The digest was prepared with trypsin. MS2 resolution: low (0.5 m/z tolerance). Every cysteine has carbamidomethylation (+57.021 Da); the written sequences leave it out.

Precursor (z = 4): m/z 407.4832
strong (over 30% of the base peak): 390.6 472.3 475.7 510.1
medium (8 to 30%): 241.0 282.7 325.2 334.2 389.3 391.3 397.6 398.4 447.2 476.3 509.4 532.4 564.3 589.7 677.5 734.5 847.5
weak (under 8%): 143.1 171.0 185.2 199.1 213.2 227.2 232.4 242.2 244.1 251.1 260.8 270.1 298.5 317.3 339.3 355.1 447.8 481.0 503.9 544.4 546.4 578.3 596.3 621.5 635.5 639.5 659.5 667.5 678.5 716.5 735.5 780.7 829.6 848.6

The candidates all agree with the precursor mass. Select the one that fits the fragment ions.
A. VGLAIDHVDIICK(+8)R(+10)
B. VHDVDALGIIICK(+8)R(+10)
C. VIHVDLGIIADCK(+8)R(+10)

C, i.e. VIHVDLGIIADCK(+8)R(+10). b and y ions that find a matching peak: 7 for A, 5 for B and 27 for C.

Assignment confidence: 99%
Peaks accounted for: 390.6 y6^2; 510.1 y13^3; 475.7 y8^2; 447.2 y7^2; 734.5 b7; 564.3 b5; 334.2 y5^2; 532.4 y9^2; 282.7 b5^2; 589.7 y10^2; 677.5 b6; 847.5 b8; 639.5 y11^2; 339.3 b6^2; 735.5 b7 isotope; 481.0 b9^2; 546.4 b5-H2O; 578.3 y4-H2O; 667.5 y5; 596.3 y4; 716.5 b7-H2O; 848.6 b8 isotope; 678.5 b6 isotope; 213.2 b2